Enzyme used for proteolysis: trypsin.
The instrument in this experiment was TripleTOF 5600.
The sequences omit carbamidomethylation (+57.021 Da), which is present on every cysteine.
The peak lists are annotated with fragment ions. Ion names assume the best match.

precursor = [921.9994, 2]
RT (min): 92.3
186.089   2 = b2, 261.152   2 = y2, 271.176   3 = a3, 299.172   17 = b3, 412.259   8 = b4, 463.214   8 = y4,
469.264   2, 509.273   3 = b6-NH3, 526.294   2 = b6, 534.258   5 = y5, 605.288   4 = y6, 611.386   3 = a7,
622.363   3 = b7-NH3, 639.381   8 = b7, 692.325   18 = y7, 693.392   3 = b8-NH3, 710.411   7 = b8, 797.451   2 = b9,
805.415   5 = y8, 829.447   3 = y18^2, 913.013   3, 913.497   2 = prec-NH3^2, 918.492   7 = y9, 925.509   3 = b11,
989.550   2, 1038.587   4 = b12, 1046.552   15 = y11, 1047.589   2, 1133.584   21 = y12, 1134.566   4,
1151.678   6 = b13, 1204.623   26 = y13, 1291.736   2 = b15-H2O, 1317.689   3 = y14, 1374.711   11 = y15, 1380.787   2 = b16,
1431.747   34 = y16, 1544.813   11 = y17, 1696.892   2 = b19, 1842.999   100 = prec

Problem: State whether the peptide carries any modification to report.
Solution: No modification to report.

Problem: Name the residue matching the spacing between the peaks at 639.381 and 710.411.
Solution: A difference of 71.030 is observed; it matches alanine (A), residue mass 71.037.

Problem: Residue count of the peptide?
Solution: It has 20 residues.

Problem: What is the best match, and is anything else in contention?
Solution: NALIGGIASGALISAASDNK
Certainty: 0.99

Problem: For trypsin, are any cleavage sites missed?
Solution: None.